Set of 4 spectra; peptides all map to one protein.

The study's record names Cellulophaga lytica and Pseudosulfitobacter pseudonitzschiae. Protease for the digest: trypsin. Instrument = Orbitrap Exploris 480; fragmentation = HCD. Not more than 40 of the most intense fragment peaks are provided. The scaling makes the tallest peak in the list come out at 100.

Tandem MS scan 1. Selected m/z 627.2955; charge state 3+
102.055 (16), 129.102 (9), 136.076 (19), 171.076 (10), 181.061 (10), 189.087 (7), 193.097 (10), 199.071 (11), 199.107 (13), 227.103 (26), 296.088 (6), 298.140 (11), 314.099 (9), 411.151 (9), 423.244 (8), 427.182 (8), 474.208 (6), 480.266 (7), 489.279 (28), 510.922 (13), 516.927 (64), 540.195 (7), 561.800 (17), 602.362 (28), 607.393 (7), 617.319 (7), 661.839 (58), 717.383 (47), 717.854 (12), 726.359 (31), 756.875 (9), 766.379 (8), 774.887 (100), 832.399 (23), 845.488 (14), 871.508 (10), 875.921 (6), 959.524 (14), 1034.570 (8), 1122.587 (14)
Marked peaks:
489.279  y4
602.362  y5 +L
717.383  y6 +D
845.488  y7 +K
423.244  y7²⁺
959.524  y8 +N
480.266  y8²⁺
1122.587  y9 +Y
561.800  y9²⁺
661.839  y11²⁺ +AE
726.359  y12²⁺ +E
774.887  y13²⁺ +P
516.927  y13³⁺
832.399  y14²⁺ +D
875.921  y15²⁺ +S
617.319  y10-H2O²⁺
717.854  y12-NH3²⁺
766.379  y13-NH3²⁺
199.071  b2-H2O
314.099  b3-H2O
411.151  b4-H2O
540.195  b5-H2O
102.055  a1
189.087  a2
199.107  int(PE-CO)
227.103  int(PE)
298.140  int(PEA)
427.182  int(PEAE)
136.076  Y immonium
Peptide candidates:
#1 ESDPEAEYNKDLSNLR - 99%

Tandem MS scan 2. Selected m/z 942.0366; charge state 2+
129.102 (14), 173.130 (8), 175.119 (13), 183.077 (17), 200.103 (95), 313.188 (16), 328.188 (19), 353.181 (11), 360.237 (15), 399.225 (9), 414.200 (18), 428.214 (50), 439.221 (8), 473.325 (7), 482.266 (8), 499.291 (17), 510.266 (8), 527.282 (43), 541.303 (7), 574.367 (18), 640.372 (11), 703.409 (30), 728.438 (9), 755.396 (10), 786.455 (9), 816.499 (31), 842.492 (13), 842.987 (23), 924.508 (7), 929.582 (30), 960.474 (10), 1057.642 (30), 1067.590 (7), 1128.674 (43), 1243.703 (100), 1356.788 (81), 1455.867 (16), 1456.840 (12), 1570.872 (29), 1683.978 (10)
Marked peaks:
175.119  y1 +R
360.237  y3 +GK
473.325  y4 +L
574.367  y5 +T
703.409  y6 +E
816.499  y7 +I
929.582  y8 +L
1057.642  y9 +Q
1128.674  y10 +A
1243.703  y11 +D
1356.788  y12 +I
1455.867  y13 +V
728.438  y13²⁺
1570.872  y14 +D
1683.978  y15 +I
842.492  y15²⁺
200.103  b2 +AQ
313.188  b3 +I
428.214  b4 +D
527.282  b5 +V
640.372  b6 +I
755.396  b7 +D
1067.590  b10 +AQL
183.077  b2-NH3
510.266  b5-NH3
499.291  a5
328.188  int(IDV)
399.225  int(VIDA)
842.987  y15²⁺ M+1
Peptide candidates:
#1 AQIDVIDAQLIETLGKR - 99%

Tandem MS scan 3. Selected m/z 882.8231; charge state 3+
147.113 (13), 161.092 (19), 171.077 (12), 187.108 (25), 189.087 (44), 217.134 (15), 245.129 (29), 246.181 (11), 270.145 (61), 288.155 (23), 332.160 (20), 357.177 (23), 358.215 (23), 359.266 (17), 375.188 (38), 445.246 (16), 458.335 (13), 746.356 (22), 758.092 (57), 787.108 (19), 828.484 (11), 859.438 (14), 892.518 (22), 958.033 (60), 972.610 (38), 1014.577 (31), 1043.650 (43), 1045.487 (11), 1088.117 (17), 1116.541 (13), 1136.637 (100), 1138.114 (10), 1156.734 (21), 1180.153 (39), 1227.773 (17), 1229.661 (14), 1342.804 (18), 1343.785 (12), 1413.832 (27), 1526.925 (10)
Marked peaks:
147.113  y1 +K
246.181  y2 +V
359.266  y3 +L
458.335  y4 +V
972.610  y9
1043.650  y10 +A
1156.734  y11 +L
1227.773  y12 +A
1342.804  y13 +D
1413.832  y14 +A
1526.925  y15 +I
828.484  y16²⁺ +E
892.518  y17²⁺ +Q
958.033  y18²⁺ +M
1014.577  y19²⁺ +I
1088.117  y20²⁺ +F
1136.637  y21²⁺ +P
1180.153  y22²⁺ +S
787.108  y22³⁺
189.087  b2 +TS
288.155  b3 +V
375.188  b4 +S
171.077  b2-H2O
270.145  b3-H2O
357.177  b4-H2O
161.092  a2
187.108  int(SV)
217.134  int(PF-CO)
245.129  int(PF)
332.160  int(SPF)
358.215  int(PFI)
445.246  int(SPFI)
746.356  int(PFIMQE)
Peptide candidates:
#1 TSVSPFIMQEIADALAGTDKIVLVK - 99%

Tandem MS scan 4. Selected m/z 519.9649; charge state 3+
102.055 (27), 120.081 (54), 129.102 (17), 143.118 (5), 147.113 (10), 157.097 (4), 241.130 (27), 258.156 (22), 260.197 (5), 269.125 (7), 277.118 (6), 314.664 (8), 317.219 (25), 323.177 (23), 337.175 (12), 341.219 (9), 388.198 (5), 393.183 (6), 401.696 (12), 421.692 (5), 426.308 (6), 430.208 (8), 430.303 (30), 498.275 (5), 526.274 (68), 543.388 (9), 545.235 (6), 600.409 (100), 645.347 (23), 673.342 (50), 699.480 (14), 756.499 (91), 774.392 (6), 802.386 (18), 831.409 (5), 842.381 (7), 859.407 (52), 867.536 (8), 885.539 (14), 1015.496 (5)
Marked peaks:
147.113  y1 +K
260.197  y2 +L
317.219  y3 +G
430.303  y4 +L
543.388  y5 +I
600.409  y6 +G
699.480  y7 +V
756.499  y8 +G
885.539  y9 +E
258.156  b2 +TR
526.274  b5 +PGN
673.342  b6 +F
337.175  b6²⁺
802.386  b7 +E
401.696  b7²⁺
859.407  b8 +G
430.208  b8²⁺
1015.496  b10 +VG
129.102  y1-H2O
867.536  y9-H2O
241.130  b2-NH3
393.183  b7-NH3²⁺
842.381  b8-NH3
421.692  b8-NH3²⁺
645.347  a6
774.392  a7
831.409  a8
157.097  int(GV)
269.125  int(PGN)
277.118  int(FE)
341.219  int(GILG)
545.235  int(PGNFE)
102.055  E immonium
120.081  F immonium
Peptide candidates:
#1 TRPGNFEGVGILGLK - 99%

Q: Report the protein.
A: chorismate mutase (Celly_1986, F0RDP7, Cellulophaga lytica).

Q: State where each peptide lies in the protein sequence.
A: TRPGNFEGVGILGLK (58-72), TSVSPFIMQEIADALAGTDKIVLVK (112-136), ESDPEAEYNKDLSNLR (262-277), AQIDVIDAQLIETLGKR (278-294).

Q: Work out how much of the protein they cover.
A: In residues: 73 of 360, or 20%.